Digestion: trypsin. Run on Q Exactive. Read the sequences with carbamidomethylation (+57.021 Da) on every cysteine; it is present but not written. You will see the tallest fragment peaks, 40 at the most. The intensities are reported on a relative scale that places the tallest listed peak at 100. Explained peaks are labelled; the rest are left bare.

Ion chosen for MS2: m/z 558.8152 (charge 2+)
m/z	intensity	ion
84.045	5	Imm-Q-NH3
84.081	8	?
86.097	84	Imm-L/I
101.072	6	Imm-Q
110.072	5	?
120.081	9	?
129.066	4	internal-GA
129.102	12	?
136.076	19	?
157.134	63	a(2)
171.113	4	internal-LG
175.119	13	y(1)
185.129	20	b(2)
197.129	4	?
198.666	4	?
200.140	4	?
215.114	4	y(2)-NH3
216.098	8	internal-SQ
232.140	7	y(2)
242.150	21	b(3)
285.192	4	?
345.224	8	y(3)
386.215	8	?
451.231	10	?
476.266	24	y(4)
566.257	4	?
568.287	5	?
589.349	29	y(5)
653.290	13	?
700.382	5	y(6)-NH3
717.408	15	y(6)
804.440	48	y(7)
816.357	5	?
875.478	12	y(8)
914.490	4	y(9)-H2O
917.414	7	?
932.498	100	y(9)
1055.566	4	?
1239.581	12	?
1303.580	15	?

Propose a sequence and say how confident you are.
ALGASQIMLGR
Confidence in the match: confident, 99%